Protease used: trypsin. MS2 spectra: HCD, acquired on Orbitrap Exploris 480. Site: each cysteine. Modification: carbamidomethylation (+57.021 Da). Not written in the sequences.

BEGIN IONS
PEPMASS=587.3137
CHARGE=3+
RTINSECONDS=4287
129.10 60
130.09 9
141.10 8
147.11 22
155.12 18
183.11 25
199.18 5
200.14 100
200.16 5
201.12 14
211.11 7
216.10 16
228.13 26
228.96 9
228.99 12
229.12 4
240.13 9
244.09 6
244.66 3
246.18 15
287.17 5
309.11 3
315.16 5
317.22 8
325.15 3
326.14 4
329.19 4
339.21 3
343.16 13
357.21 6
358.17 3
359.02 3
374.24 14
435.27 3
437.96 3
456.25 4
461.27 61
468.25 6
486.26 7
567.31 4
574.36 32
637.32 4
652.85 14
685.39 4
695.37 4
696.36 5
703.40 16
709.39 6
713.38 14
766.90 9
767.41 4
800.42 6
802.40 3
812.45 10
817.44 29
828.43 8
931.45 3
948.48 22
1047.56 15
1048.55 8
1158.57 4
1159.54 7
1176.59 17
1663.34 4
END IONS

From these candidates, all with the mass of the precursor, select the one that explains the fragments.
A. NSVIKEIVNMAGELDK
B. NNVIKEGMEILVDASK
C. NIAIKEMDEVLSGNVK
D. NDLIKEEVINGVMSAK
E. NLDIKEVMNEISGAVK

E fits best. Matching b and y ions: 1 for A, 1 for B, 4 for C, 8 for D and 18 for E.

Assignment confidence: 99%
What each peak is: [(147.11, "y1"), (246.18, "y2"), (317.22, "y3"), (374.24, "y4"), (461.27, "y5"), (574.36, "y6"), (703.40, "y7"), (817.44, "y8"), (948.48, "y9"), (1047.56, "y10"), (1176.59, "y11"), (652.85, "y12++"), (709.39, "y13++"), (766.90, "y14++"), (228.13, "b2"), (343.16, "b3"), (456.25, "b4"), (812.45, "b7"), (129.10, "y1-H2O"), (130.09, "y1-NH3"), (357.21, "y4-NH3"), (685.39, "y7-H2O"), (800.42, "y8-NH3"), (931.45, "y9-NH3"), (211.11, "b2-NH3"), (325.15, "b3-H2O"), (326.14, "b3-NH3"), (567.31, "b5-NH3"), (695.37, "b6-H2O"), (696.36, "b6-NH3"), (200.14, "a2"), (315.16, "a3"), (183.11, "internal IS-H2O"), (201.12, "internal IS"), (216.10, "internal SGA"), (229.12, "internal LD"), (244.09, "internal NE"), (329.19, "internal ISGA"), (486.26, "internal DIKE")]